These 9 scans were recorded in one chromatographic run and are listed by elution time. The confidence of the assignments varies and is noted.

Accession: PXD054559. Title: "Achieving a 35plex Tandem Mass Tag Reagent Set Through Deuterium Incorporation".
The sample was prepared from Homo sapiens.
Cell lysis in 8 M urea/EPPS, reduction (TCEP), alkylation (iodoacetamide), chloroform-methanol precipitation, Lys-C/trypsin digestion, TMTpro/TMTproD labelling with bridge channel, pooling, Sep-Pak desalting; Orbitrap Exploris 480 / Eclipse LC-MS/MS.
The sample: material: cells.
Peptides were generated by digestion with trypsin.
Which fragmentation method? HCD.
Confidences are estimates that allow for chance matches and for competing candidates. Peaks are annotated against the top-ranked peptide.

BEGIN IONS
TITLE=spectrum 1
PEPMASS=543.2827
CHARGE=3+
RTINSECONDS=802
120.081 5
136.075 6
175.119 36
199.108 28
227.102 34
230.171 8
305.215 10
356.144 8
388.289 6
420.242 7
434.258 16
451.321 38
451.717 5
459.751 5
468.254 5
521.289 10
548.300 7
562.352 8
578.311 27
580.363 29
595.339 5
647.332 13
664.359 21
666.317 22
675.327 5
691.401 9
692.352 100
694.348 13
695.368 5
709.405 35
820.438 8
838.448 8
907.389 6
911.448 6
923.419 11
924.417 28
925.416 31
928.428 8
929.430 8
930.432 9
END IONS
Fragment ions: 199.108 int PE-CO, 227.102 int PE, 305.215 tag ion, 356.144 int PEE, 434.258 b1, 451.321 y1, 468.254 y5(2+), 521.289 b2, 562.352 y2-H2O, 578.311 b3, 580.363 y2, 664.359 a4, 675.327 b4-NH3, 691.401 y3-H2O, 692.352 b4, 709.405 y3, 820.438 y4-H2O, 838.448 y4
Interpretation: [+304.2071]-ESGNPEEEK[+304.2071] via the M+1 peak (uncertain, 55%); else [+304.2071]-ESGN[+0.9840]PEEEK[+304.2071] (outside chance, 30%)
A deamidated peptide is hard to tell from a heavier isotope of the unmodified one.
From protein: Midasin (MDN1, Q9NU22)
Precursor neutral mass: 1626.826 Da (M+1 peak)

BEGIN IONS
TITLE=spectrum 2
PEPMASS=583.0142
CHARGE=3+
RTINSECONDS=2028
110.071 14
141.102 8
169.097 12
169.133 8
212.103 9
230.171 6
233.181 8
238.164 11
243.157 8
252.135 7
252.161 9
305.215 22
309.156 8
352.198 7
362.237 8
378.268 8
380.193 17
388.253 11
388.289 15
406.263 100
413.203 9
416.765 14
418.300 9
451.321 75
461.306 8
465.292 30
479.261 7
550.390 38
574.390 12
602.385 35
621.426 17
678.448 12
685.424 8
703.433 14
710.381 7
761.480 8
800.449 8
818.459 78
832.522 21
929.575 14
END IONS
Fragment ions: 141.102 int PA-CO, 169.097 int PA, 212.103 int AT[-18.0106]G, 252.135 int PAT[-18.0106], 305.215 tag ion, 309.156 int PAT[-18.0106]G, 378.268 a1, 380.193 int PAT[-18.0106]GA, 406.263 b1, 413.203 int PVTD, 416.765 y6(2+), 451.321 y1, 465.292 y7(2+), 479.261 int PAT[-18.0106]GAV, 550.390 y2, 574.390 a3, 602.385 b3, 621.426 y3, 678.448 y4, 685.424 b4-H2O, 703.433 b4, 761.480 y5, 800.449 b5-H2O, 818.459 b5, 832.522 y6, 929.575 y7
Interpretation: [+304.2071]-TPVTDPAT[-18.0106]GAVK[+304.2071] (probable, 90%)
Mods: a TMTpro tag on the N-terminus, dehydration on T8 and a TMTpro tag on K12
Calculated monoisotopic mass: 1746.0173 Da
Precursor error: +2.0 ppm
From protein: Very long-chain specific acyl-CoA dehydrogenase, mitochondrial (ACADVL, P49748)
Precursor neutral mass: 1746.021 Da

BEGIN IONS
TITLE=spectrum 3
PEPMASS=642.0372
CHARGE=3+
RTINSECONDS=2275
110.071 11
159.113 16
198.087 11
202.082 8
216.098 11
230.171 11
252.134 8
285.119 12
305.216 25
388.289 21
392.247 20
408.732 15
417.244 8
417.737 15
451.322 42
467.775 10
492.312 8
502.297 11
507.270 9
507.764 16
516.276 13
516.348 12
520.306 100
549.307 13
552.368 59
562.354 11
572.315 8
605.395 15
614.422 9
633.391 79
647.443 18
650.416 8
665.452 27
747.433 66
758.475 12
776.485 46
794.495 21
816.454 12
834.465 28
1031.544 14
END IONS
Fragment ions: 198.087 int QS[-18.0106], 202.082 int NS, 216.098 int SQ, 285.119 int SQS[-18.0106], 305.216 tag ion, 392.247 b1, 451.322 y1, 492.312 a2, 502.297 b2-H2O, 520.306 b2, 552.368 y2, 605.395 a3, 633.391 b3, 647.443 y3-H2O, 665.452 y3, 747.433 b4, 776.485 y4-H2O, 794.495 y4, 816.454 b5-H2O, 834.465 b5, 1031.544 b7
Interpretation: [+304.2071]-SQLNSQS[-18.0106]VEITK[+304.2071] (favoured, 75%); else [+304.2071]-SQLNSQSVE[-18.0106]ITK[+304.2071] (outside chance, 5%)
The doubt is over which residue is modified.
From protein: General vesicular transport factor p115 (USO1, O60763)
Precursor neutral mass: 1923.090 Da

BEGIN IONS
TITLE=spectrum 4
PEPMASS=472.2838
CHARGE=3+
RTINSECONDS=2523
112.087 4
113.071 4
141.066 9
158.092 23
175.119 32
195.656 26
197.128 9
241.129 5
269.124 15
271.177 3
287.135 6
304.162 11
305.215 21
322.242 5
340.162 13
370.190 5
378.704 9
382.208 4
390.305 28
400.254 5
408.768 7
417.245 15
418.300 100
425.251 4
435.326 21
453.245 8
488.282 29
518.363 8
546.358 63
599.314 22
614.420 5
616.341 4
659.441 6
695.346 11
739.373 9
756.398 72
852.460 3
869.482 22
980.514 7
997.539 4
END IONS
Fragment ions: 112.087 immonium R-NH3, 113.071 int GT[-18.0106]-CO, 141.066 int GT[-18.0106], 158.092 y1-NH3, 175.119 y1, 269.124 int GT[-18.0106]Q, 287.135 y2-NH3, 304.162 y2, 305.215 tag ion, 340.162 int GT[-18.0106]QA, 370.190 y7-NH3(2+), 378.704 y7(2+), 382.208 int QIGT[-18.0106], 390.305 a1, 417.245 y3, 418.300 b1, 488.282 y4, 518.363 a2, 546.358 b2, 599.314 y5-NH3, 616.341 y5, 659.441 b3, 739.373 y7-NH3, 756.398 y7, 852.460 y8-NH3, 869.482 y8, 980.514 y9-NH3, 997.539 y9
Interpretation: [+304.2071]-IQIGT[-18.0106]QAIER (probable, 90%)
Mods: a TMTpro tag on the N-terminus and dehydration on T5
Calculated monoisotopic mass: 1413.8265 Da
Precursor error: +2.2 ppm
From protein: E3 ubiquitin-protein ligase UBR4 (UBR4, Q5T4S7)
Precursor neutral mass: 1413.830 Da

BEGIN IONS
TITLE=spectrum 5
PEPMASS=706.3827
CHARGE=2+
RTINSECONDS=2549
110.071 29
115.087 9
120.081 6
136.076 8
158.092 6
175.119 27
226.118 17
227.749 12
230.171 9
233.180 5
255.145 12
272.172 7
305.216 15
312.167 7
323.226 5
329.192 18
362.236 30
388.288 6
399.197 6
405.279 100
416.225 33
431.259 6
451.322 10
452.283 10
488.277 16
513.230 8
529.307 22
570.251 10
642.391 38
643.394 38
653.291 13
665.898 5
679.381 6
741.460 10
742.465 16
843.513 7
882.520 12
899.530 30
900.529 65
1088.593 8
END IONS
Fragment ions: 158.092 y1-NH3, 175.119 y1, 255.145 y2-NH3, 272.172 y2, 305.216 tag ion, 312.167 y3-NH3, 329.192 y3, 362.236 b1, 399.197 y4-NH3, 416.225 y4, 513.230 b2, 529.307 y5, 570.251 b3, 642.391 y6, 653.291 b4-H2O, 741.460 y7, 899.530 y9
Interpretation: [+304.2071]-GC[+47.9847]GTVLLSGPR (probable, 90%)
Mods: a TMTpro tag on the N-terminus and trioxidation on C2
Calculated monoisotopic mass: 1410.7462 Da
Precursor error: +3.3 ppm
From protein: Large ribosomal subunit protein eL18 (RPL18, Q07020)
Precursor neutral mass: 1410.751 Da

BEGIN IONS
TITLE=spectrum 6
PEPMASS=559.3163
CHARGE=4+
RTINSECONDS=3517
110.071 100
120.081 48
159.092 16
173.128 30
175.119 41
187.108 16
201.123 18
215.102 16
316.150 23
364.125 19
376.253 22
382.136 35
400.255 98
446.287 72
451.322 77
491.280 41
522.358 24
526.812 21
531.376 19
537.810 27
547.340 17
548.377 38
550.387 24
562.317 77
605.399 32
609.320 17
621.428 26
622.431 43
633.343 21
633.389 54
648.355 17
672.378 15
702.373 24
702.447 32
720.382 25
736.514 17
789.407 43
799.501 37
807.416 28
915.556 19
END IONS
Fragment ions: 173.128 int SL-CO, 187.108 int VD-CO, 201.123 int SL, 215.102 int VD, 316.150 int TVD, 376.253 b1, 400.255 y5(2+), 451.322 y1, 491.280 b2, 522.358 y2, 562.317 b3, 605.399 y3, 702.373 b5-H2O, 702.447 y4, 720.382 b5, 789.407 b6-H2O, 799.501 y5, 807.416 b6
Interpretation: [+304.2071]-ADAASSLTVDVTPPT[-18.0106]AK[+304.2071] (probable, 90%)
Mods: a TMTpro tag on the N-terminus, dehydration on T15 and a TMTpro tag on K17
Calculated monoisotopic mass: 2233.2451 Da
Precursor error: -4.0 ppm
From protein: Golgi reassembly-stacking protein 2 (GORASP2, Q9H8Y8)
Precursor neutral mass: 2233.236 Da

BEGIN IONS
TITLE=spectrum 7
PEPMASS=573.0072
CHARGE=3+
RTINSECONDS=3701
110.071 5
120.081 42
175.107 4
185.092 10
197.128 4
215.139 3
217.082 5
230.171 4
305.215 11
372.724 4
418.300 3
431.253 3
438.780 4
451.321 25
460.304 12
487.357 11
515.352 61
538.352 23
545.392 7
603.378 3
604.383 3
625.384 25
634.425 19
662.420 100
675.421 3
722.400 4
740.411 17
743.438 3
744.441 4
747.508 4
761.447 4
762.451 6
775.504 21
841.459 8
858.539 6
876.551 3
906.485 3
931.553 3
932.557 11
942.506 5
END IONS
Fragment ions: 120.081 immonium F, 197.128 int IT-H2O, 215.139 int IT, 217.082 int TD, 305.215 tag ion, 451.321 y1, 487.357 a2, 515.352 b2, 538.352 y2, 625.384 y3, 634.425 a3, 662.420 b3, 722.400 y4-H2O, 740.411 y4, 747.508 a4, 775.504 b4, 841.459 y5, 858.539 b5-H2O, 876.551 b5, 942.506 y6
Interpretation: [+304.2071]-PLFITTDSSK[+304.2071] (secure, 99%)
Mods: a TMTpro tag on the N-terminus and a TMTpro tag on K10
Calculated monoisotopic mass: 1715.9955 Da
Precursor error: +2.5 ppm
From protein: Lysine-specific demethylase 3B (KDM3B, Q7LBC6)
Precursor neutral mass: 1716.000 Da

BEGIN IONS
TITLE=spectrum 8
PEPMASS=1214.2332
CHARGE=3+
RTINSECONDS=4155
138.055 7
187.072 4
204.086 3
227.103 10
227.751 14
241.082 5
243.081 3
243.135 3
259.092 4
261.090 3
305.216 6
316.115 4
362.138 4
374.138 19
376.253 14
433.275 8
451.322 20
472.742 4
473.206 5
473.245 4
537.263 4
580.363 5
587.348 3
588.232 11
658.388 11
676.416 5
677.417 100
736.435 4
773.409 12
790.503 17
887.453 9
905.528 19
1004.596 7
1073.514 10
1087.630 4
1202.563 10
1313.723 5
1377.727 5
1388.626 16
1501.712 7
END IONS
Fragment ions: 187.072 int AD, 227.103 int PE, 241.082 int EE-H2O, 243.081 int EM-H2O, 243.135 int EI, 259.092 int EE, 261.090 int EM, 305.216 tag ion, 316.115 int GEE, 362.138 int M[+15.9949]VD, 374.138 int PEM[+15.9949], 376.253 b1, 433.275 b2, 451.322 y1, 473.206 int PEM[+15.9949]V, 580.363 y2, 587.348 b4, 588.232 int PEM[+15.9949]VD, 658.388 b5, 677.417 y3, 773.409 b6, 790.503 y4, 887.453 b7, 905.528 y5, 1004.596 y6, 1073.514 b9, 1087.630 y7-CH4SO, 1202.563 b10, 1313.723 y9-CH4SO, 1377.727 y9, 1388.626 b12, 1501.712 b13
Interpretation: [+304.2071]-AGPGADNGEEGEIEEEMENPEM[+15.9949]VDLPEK[+304.2071] via the M+1 peak (probable, 85%); else [+304.2071]-AGPGADNGEEGEIEEEMEN[+0.9840]PEM[+15.9949]VDLPEK[+304.2071] (outside chance, 5%)
A deamidated peptide is hard to tell from a heavier isotope of the unmodified one.
Mods: a TMTpro tag on the N-terminus, oxidation on M22 and a TMTpro tag on K28
Calculated monoisotopic mass: 3638.6737 Da
From protein: Metastasis-associated protein MTA1 (MTA1, Q13330)
Precursor neutral mass: 3639.678 Da (M+1 peak)

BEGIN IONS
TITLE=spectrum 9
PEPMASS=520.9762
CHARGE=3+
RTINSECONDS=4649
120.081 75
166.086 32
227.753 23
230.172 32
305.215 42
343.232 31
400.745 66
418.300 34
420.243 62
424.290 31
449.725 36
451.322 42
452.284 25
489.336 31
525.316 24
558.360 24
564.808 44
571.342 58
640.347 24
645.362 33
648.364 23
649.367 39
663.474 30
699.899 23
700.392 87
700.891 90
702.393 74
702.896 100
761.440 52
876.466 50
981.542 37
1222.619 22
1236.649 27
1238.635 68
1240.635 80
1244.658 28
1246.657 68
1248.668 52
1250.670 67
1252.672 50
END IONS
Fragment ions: 305.215 tag ion, 400.745 y4(2+), 420.243 b1, 451.322 y1, 571.342 y7(2+), 663.474 y3, 761.440 b4
Interpretation: [+304.2071]-DIIDDLVK[+304.2071] with a sodium ion in place of a proton (+21.982 Da); the site is not settled (uncertain, 60%); else [+304.2071]-FGHHDIVK[+304.2071] (outside chance, 30%)
More than one peptide fits the precursor and some of the fragments.
Precursor neutral mass: 1559.907 Da